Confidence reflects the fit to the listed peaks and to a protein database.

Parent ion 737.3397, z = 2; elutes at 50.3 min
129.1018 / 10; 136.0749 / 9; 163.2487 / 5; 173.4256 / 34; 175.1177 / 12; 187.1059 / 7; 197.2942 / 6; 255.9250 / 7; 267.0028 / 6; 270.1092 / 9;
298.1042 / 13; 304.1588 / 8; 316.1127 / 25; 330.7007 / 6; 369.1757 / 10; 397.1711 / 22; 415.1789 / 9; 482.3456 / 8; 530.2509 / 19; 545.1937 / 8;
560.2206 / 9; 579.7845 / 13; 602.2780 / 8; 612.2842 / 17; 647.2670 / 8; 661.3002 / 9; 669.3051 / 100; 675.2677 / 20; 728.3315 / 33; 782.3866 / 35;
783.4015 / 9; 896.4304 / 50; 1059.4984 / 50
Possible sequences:
- EGEVYNIGGHNER (almost certain)
Modifications: none
Chemical formula: C61H92N20O23
Calculated mass: 1472.6644 Da
Precursor mass error: +0.3 ppm
Intensity explained: 73%
Cleavages seen: 8 of 12
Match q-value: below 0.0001
Neutral mass: 1472.665 Da
Assigned peaks:
175.1177,y(1) +R
304.1588,y(2) +E
612.2842,y(5) +GHN
669.3051,y(6) +G
782.3866,y(7) +I
896.4304,y(8) +N
1059.4984,y(9) +Y
530.2509,y(9)²⁺
579.7845,y(10)²⁺ +V
316.1127,b(3) +EGE
415.1789,b(4) +V
298.1042,b(3)-H2O
397.1711,b(4)-H2O
675.2677,b(6)-NH3
728.3315,prec-H2O²⁺
136.0749,imm Y

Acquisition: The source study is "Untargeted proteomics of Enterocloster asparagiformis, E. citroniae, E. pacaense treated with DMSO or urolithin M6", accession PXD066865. Recorded for this sample: material: cell lysate; treatment: vehicle (DMSO); time: 4 h. Peptides were produced with trypsin as the protease. The mass spectrometer used for acquisition was Orbitrap Fusion.